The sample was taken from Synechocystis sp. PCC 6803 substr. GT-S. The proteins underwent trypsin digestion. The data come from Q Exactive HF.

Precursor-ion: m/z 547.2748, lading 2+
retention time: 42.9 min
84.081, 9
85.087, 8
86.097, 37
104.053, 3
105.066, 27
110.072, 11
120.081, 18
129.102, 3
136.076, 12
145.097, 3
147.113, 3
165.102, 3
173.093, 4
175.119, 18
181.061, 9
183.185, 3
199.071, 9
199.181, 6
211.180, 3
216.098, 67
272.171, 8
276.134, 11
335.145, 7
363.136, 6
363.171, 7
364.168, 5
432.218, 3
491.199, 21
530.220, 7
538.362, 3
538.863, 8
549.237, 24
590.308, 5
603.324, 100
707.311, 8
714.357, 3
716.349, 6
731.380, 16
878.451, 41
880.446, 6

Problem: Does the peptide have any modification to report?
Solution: No reportable modification.

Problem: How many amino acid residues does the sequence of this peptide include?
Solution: A total of 9 residues.

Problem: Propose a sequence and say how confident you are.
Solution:
1. SQFQPSFPR (near certain)

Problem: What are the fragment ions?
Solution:
- y1, 175.119
- y2, 272.171
- y5, 603.324
- y6, 731.380
- y7, 878.451
- b2, 216.098
- y6-17, 714.357
- b2-17, 199.071
- internal-QF, 276.134
- F immonium, 120.081

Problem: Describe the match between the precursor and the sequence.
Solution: By calculation the m/z is 547.2749, which means an error of -0.2 ppm.

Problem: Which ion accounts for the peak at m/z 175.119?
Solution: m/z 175.119 is due to y1, that is, the last residue (R), charge 1+.